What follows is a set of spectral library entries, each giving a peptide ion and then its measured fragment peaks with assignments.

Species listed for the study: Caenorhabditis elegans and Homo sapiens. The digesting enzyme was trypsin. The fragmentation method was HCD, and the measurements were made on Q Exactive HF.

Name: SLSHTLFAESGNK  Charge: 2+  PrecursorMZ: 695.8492
101.071; 20
110.071; 91 = immonium H
112.051; 20
120.081; 24 = immonium F
129.102; 100 = y1-H2O
130.086; 23 = y1-NH3
136.062; 14
136.075; 25
147.113; 50 = y1
152.056; 15
156.077; 33
171.111; 8
173.128; 45 = a2
175.118; 15
200.103; 13
201.123; 20 = b2
207.113; 14
225.098; 32
226.119; 52
244.129; 10 = y2-NH3
244.166; 33
261.155; 14 = y2
283.140; 27
297.155; 8
303.653; 47
308.171; 11
318.177; 9 = y3
326.146; 8 = int(SHT)
341.200; 15
354.177; 42
355.179; 58
397.224; 9
405.206; 20 = y4
407.199; 8 = b4-H2O
425.217; 11 = b4
440.270; 10
451.241; 9
452.244; 17
453.235; 13
467.260; 11
468.262; 21
469.268; 34
470.260; 11
511.310; 11
512.307; 20
523.276; 11
526.263; 9 = b5
539.300; 10
540.303; 38
553.288; 11
605.282; 14 = y6
611.345; 12
632.336; 9
660.335; 12
677.364; 12
678.356; 9
712.381; 13
752.357; 13 = y7
865.443; 11 = y8
965.538; 10
966.490; 30 = y9
1008.502; 9
1009.522; 8
1105.563; 9
Confidence: confident